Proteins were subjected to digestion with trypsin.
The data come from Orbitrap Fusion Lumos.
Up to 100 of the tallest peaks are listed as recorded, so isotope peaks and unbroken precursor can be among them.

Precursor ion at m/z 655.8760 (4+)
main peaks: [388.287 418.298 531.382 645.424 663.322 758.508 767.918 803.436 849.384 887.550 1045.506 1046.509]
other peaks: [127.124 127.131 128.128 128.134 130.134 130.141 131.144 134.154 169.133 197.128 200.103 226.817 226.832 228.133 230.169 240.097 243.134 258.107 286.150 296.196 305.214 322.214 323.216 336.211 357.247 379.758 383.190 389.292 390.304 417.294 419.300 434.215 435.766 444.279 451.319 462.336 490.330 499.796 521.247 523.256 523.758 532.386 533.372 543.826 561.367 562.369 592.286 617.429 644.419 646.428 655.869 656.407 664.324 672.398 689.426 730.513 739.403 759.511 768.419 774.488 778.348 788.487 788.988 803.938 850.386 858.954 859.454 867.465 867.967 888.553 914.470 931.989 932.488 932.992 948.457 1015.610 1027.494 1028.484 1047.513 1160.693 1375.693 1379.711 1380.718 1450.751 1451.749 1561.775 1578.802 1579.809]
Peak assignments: 645.424 b3; 1045.506 y10; 758.508 b4; 767.918 y12 2+; 418.298 b1; 531.382 b2; 663.322 y6; 803.436 y13 2+; 887.550 b5; 849.384 y8; 1046.509 y10 isotope; 490.330 int(GK(tmtpro)); 561.367 int(AGK(tmtpro)); 867.465 y14 2+; 305.214 tag ion; 646.428 b3 isotope; 131.144 reporter; 788.487 b9 2+; 858.954 y14-NH3 2+; 768.419 y12 2+ isotope; 127.131 reporter; 128.128 reporter; 778.348 y7; 689.426 int(QAGK(tmtpro)); 803.938 y13 2+ isotope; 127.124 reporter; 134.154 reporter; 169.133 int(PV-CO); 128.134 reporter; 655.869 precursor 4+; 523.256 y10 2+; 867.967 y14 2+ isotope; 130.134 reporter; 888.553 b5 isotope; 592.286 y5; 948.457 y9; 521.247 y4; 130.141 reporter; 759.511 b4 isotope; 739.403 y11 2+; 664.324 y6 isotope; 617.429 a3; 730.513 a4; 788.988 b9 2+ isotope; 240.097 int(EQ-H2O); 390.304 a1; 532.386 b2 isotope; 850.386 y8 isotope; 931.989 y15 2+; 197.128 int(PV); 258.107 int(EQ); 859.454 y14-NH3 2+ isotope; 243.134 int(LE); 383.190 int(PVAD); 1015.610 b6; 419.300 b1 isotope; 1047.513 y10 2nd isotope; 562.369 int(AGK(tmtpro)) isotope; 228.133 int(LN); 286.150 y2-NH3; 523.758 y10 2+ isotope; 1028.484 y10-NH3; 462.336 int(GK(tmtpro)-CO); 200.103 int(QA); 1027.494 y10-H2O; 434.215 y3; 932.488 y15 2+ isotope; 932.992 y15 2+ 2nd isotope
Possible sequences:
1. (tmtpro)-LLNLEQAGK(tmtpro)PVADAASMQR, 0.99
PTMs: a TMTpro tag on the N-terminus and a TMTpro tag on K9 | Monoisotopic mass: 2619.4664 Da | Error: +3.3 ppm | Intensity explained: 85% | Backbone bonds with an ion: 16 of 18 | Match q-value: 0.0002 | Precursor neutral mass: 2619.475 Da | Order not fixed by the main ion series: M17-R19